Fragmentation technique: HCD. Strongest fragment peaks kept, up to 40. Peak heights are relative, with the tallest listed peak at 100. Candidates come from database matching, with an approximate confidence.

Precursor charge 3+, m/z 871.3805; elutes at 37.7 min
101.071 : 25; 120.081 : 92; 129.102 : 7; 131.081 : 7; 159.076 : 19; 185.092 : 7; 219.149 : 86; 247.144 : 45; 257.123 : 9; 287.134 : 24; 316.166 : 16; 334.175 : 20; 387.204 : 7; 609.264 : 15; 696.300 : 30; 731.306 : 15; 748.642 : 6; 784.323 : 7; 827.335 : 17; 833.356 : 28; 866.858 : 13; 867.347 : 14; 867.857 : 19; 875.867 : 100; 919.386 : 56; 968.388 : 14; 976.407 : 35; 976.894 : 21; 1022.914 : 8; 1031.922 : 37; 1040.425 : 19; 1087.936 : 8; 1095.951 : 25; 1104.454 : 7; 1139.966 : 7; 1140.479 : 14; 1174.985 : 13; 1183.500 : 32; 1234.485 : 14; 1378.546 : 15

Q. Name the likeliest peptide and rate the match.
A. FVSAQQNSPSSTGSGNTEHSC[Carbamidomethyl]SSQK, probability 0.99

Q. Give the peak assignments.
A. y17^2+ at 875.87; imm. F at 120.08; a2 at 219.15; y18^2+ at 919.39; b2 at 247.14; y20-NH3^2+ at 1031.92; y19^2+ at 976.41; y23^2+ at 1183.50; y6 at 696.30; y7 at 833.36; y21-NH3^2+ at 1095.95; imm. Q at 101.07; int. SAQ at 287.13; b3 at 334.18; y20^2+ at 1040.43; int. SA at 159.08; y16^2+ at 827.34; b3-H2O at 316.17; y13 at 1378.55; y14-H2O^2+ at 731.31; y5 at 609.26; y17-NH3^2+ at 867.35; y17-H2O^2+ at 866.86; y23-NH3^2+ at 1174.99; int. QQ at 257.12; y21^2+ at 1104.45; int. SP at 185.09; int. SA-CO at 131.08; y1-H2O at 129.10; y22^2+ at 1139.97; b4-H2O at 387.20

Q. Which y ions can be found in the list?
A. y5, y6, y7, y13, y16, y17, y18, y19, y20, y21, y22 and y23.